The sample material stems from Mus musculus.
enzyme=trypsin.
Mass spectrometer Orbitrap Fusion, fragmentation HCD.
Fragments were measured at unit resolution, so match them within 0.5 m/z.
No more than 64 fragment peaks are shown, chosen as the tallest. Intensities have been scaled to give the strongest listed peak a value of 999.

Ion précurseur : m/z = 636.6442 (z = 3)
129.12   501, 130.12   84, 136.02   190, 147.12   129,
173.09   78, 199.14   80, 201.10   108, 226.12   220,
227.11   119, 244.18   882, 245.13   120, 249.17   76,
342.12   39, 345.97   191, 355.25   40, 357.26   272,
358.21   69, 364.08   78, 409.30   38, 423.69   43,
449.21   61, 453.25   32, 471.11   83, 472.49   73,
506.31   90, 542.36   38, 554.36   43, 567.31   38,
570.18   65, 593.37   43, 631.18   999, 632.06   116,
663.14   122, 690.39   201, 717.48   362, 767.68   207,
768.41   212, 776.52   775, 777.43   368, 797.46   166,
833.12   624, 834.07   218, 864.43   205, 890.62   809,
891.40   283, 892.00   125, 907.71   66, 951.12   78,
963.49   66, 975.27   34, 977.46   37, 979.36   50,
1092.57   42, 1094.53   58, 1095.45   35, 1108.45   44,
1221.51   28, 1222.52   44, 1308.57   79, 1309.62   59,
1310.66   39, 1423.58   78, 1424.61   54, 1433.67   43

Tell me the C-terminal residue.
Lysine, K.

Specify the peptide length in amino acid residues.
The peptide has 16 residues.

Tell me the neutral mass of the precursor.
It comes to 1906.911 Da, via (m/z − 1.00728) × 3.

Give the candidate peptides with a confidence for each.
KDAEMDRNFDTLDLPK (prob. 0.99)

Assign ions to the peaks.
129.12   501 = y1-18, 130.12   84 = unknown, 136.02   190 = unknown, 147.12   129 = y1,
173.09   78 = unknown, 199.14   80 = unknown, 201.10   108 = unknown, 226.12   220 = b2-18 or y2-18,
227.11   119 = unknown, 244.18   882 = y2 or b2, 245.13   120 = unknown, 249.17   76 = unknown,
342.12   39 = unknown, 345.97   191 = b6^2, 355.25   40 = unknown, 357.26   272 = y3,
358.21   69 = y3+i, 364.08   78 = unknown, 409.30   38 = unknown, 423.69   43 = b7^2,
449.21   61 = unknown, 453.25   32 = unknown, 471.11   83 = unknown, 472.49   73 = unknown,
506.31   90 = unknown, 542.36   38 = unknown, 554.36   43 = b9^2, 567.31   38 = y5-18,
570.18   65 = unknown, 593.37   43 = unknown, 631.18   999 = unknown, 632.06   116 = unknown,
663.14   122 = unknown, 690.39   201 = b6, 717.48   362 = unknown, 767.68   207 = b13-18^2 or b13-17^2,
768.41   212 = unknown, 776.52   775 = b13^2, 777.43   368 = unknown, 797.46   166 = y13^2,
833.12   624 = y14^2 or b14^2, 834.07   218 = unknown, 864.43   205 = unknown, 890.62   809 = y15^2,
891.40   283 = unknown, 892.00   125 = unknown, 907.71   66 = unknown, 951.12   78 = unknown,
963.49   66 = unknown, 975.27   34 = unknown, 977.46   37 = unknown, 979.36   50 = unknown,
1092.57   42 = unknown, 1094.53   58 = unknown, 1095.45   35 = unknown, 1108.45   44 = unknown,
1221.51   28 = unknown, 1222.52   44 = b10, 1308.57   79 = unknown, 1309.62   59 = unknown,
1310.66   39 = unknown, 1423.58   78 = unknown, 1424.61   54 = unknown, 1433.67   43 = unknown

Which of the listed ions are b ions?
b6, b7, b9, b10 and b13.

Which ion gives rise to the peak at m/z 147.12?
m/z 147.12 = y1; the last residue (K), charge 1+.

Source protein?
Splicing regulator ARVCF (Arvcf, P98203), residues 633 to 648.

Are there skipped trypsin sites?
Yes; the enzyme missed 2, after K1 and R7.